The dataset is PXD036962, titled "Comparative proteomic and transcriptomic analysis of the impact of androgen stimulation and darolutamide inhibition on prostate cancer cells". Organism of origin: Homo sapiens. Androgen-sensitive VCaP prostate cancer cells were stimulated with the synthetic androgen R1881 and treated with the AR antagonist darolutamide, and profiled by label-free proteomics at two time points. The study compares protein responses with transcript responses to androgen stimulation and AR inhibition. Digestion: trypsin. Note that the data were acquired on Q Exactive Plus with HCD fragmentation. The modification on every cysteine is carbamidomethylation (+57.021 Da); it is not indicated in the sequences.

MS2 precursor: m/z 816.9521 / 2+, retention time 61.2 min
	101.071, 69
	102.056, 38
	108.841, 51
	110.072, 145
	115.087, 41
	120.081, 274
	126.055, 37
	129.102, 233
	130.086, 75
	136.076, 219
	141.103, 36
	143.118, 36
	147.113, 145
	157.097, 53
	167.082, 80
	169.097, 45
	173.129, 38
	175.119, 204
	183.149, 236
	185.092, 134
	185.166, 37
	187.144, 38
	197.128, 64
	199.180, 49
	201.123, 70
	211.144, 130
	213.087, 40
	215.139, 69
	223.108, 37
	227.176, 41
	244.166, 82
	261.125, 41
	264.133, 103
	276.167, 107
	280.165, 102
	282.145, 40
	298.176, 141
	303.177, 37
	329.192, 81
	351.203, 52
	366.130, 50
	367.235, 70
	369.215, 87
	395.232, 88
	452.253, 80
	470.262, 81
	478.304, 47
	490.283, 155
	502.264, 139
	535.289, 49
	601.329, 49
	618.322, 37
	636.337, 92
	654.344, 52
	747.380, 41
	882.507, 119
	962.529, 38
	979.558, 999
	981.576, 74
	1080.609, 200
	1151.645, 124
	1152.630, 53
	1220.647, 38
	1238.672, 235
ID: PSPISATPPALVPETR
Est. probability: 99%
Error: +0.8 ppm
Explained intensity: 65%
Protein: F-box only protein 42 (FBXO42, Q6P3S6)
Residues: 372-387
Neutral mass: 1631.890 Da
Stretches of unproven order: P1-S2, P9-L11, P13-E14
What each peak is:
	101.071, 69 [?]
	102.056, 38 [immonium E]
	108.841, 51 [?]
	110.072, 145 [?]
	115.087, 41 [?]
	120.081, 274 [?]
	126.055, 37 [?]
	129.102, 233 [?]
	130.086, 75 [?]
	136.076, 219 [?]
	141.103, 36 [int PA-28]
	143.118, 36 [?]
	147.113, 145 [?]
	157.097, 53 [a2]
	167.082, 80 [b2-18]
	169.097, 45 [int PA]
	173.129, 38 [int IS-28]
	175.119, 204 [y1]
	183.149, 236 [int PI-28]
	185.092, 134 [b2]
	185.166, 37 [?]
	187.144, 38 [?]
	197.128, 64 [int VP]
	199.180, 49 [?]
	201.123, 70 [int IS]
	211.144, 130 [int PI]
	213.087, 40 [?]
	215.139, 69 [?]
	223.108, 37 [?]
	227.176, 41 [?]
	244.166, 82 [?]
	261.125, 41 [?]
	264.133, 103 [b3-18]
	276.167, 107 [y2]
	280.165, 102 [int SPI-18]
	282.145, 40 [b3]
	298.176, 141 [int SPI]
	303.177, 37 [?]
	329.192, 81 [?]
	351.203, 52 [?]
	366.130, 50 [?]
	367.235, 70 [a4]
	369.215, 87 [int PISA]
	395.232, 88 [b4]
	452.253, 80 [?]
	470.262, 81 [int PISAT]
	478.304, 47 [int PPALV]
	490.283, 155 [y9(2+)]
	502.264, 139 [y4]
	535.289, 49 [b6-18]
	601.329, 49 [y5]
	618.322, 37 [?]
	636.337, 92 [b7-18]
	654.344, 52 [b7]
	747.380, 41 [?]
	882.507, 119 [y8]
	962.529, 38 [y9-17]
	979.558, 999 [y9]
	981.576, 74 [?]
	1080.609, 200 [y10]
	1151.645, 124 [y11]
	1152.630, 53 [?]
	1220.647, 38 [?]
	1238.672, 235 [y12]